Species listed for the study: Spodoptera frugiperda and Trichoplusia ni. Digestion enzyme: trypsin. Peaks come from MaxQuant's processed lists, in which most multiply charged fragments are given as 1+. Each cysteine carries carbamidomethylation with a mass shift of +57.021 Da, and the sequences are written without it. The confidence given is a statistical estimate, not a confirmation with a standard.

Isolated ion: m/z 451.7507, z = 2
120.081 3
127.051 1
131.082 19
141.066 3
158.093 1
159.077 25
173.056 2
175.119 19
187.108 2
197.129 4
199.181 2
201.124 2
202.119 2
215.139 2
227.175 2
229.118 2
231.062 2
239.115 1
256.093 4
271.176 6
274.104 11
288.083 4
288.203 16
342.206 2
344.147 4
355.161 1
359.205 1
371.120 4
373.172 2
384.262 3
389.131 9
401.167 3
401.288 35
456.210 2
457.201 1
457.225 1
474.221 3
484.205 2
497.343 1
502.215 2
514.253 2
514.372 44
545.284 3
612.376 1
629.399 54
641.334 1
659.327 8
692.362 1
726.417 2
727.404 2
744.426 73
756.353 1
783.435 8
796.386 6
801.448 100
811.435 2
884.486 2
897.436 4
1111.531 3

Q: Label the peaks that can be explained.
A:
131.08 → a2
141.07 → b2-H2O
158.09 → y1-NH3
159.08 → b2
173.06 → internal GD
175.12 → y1
199.18 → internal LL-CO
201.12 → internal DL-CO
227.18 → internal LL
229.12 → internal DL
231.06 → internal DD
256.09 → b3-H2O
271.18 → y2-NH3
274.10 → b3
288.08 → internal GDD
288.20 → y2
342.21 → internal DLL
344.15 → internal DDL
371.12 → b4-H2O
384.26 → y3-NH3
389.13 → b4
401.17 → internal GDDL
401.29 → y3
474.22 → a5
484.21 → b5-H2O
497.34 → y4-NH3
502.22 → b5
514.37 → y4
612.38 → y5-NH3
629.40 → y5
726.42 → y6-H2O
727.40 → y6-NH3
744.43 → y6
783.44 → y7-H2O
801.45 → y7

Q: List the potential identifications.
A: TGDDLLIR
Posterior probability: 99%

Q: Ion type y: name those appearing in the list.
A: y1, y2, y3, y4, y5, y6 and y7.

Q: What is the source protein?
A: DnaJ homolog subfamily A member 2-like (LOC113501015, A0A7E5WAV9, Trichoplusia ni), residues 257 to 264.